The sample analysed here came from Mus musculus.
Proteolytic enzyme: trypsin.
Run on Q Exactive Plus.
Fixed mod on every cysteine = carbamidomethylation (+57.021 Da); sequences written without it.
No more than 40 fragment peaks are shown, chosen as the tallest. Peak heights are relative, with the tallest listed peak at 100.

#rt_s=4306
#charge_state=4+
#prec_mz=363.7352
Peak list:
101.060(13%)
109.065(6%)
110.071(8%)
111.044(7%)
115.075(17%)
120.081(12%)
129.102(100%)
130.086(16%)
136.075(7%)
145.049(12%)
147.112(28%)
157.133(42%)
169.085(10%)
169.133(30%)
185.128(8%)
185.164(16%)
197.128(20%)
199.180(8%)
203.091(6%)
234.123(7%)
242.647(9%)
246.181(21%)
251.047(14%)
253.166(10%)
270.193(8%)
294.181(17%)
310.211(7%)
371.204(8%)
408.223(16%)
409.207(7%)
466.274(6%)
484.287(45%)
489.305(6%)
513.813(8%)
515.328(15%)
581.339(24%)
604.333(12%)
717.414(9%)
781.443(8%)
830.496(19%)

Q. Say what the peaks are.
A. {"147.112": "y1+", "246.181": "y2+", "489.305": "y4+", "604.333": "y5+", "717.414": "y6+", "830.496": "y7+", "513.813": "y9++", "185.128": "b2+", "129.102": "y1-H2O+", "130.086": "y1-NH3+", "157.133": "a2+", "310.211": "int PVI"}

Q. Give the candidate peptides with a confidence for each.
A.
* AIIKPVIIDKDVK [confident]